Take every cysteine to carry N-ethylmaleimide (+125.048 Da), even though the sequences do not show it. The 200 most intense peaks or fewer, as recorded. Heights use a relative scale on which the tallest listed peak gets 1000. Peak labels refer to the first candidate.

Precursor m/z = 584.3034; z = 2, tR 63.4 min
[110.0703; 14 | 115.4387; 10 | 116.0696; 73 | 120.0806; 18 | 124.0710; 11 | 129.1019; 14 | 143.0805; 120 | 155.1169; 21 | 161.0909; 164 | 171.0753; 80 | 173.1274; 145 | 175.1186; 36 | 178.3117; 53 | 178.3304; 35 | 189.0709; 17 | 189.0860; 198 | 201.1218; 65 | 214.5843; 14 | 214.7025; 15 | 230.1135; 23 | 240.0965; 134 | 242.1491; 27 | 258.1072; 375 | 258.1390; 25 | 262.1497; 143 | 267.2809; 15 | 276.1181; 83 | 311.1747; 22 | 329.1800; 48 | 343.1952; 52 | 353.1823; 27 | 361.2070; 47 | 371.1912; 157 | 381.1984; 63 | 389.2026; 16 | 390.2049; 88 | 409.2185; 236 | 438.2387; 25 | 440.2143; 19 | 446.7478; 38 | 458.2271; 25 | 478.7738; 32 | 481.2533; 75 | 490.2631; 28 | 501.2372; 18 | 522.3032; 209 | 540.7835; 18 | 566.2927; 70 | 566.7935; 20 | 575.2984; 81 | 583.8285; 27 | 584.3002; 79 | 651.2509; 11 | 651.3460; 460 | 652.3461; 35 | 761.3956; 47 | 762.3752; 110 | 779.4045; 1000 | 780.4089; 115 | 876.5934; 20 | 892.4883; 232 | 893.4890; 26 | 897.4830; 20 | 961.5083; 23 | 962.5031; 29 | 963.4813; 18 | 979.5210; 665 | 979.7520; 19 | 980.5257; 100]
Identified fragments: 120.0806 [F immonium]; 161.0909 [a2]; 171.0753 [b2-H2O]; 173.1274 [internal-SI-CO]; 175.1186 [y1]; 189.0860 [b2]; 201.1218 [internal-SI]; 242.1491 [internal-IQ]; 258.1072 [b3-H2O]; 262.1497 [y2]; 276.1181 [b3]; 329.1800 [internal-SIQ]; 361.2070 [a4]; 371.1912 [b4-H2O]; 381.1984 [y6-H2O++]; 389.2026 [b4]; 390.2049 [y6++]; 409.2185 [y3]; 438.2387 [y7-NH3++]; 446.7478 [y7++]; 458.2271 [internal-SIQE]; 481.2533 [y8-H2O++]; 490.2631 [y8++]; 522.3032 [y4]; 540.7835 [y9++]; 575.2984 [parent-H2O++]; 584.3002 [parent++]; 651.3460 [y5]; 652.3461 [y5 isotope]; 761.3956 [y6-H2O]; 762.3752 [y6-NH3]; 779.4045 [y6]; 780.4089 [y6 isotope]; 892.4883 [y7]; 893.4890 [y7 isotope]; 961.5083 [y8-H2O]; 979.5210 [y8]; 980.5257 [y8 isotope]
Best candidate: STSIQELFSR [0.99]
Mods: none; Chemical formula: C50H82N14O18; Precursor mass error: -0.8 ppm; Cleavages seen: 9 of 9; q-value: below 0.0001; Precursor neutral mass: 1166.592 Da; Stretches of unproven order: none

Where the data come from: Organisms in this study: Yarrowia lipolytica and Rhodotorula toruloides. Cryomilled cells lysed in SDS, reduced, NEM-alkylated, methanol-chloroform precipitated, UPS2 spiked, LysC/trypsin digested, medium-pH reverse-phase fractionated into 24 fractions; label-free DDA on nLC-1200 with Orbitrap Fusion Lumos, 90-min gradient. The sample: strain: IFO0880; material: cells; method: label-free data-dependent acquisition, Orbitrap Fusion Lumos. Peptides were generated by digestion with trypsin. Fragmented by HCD.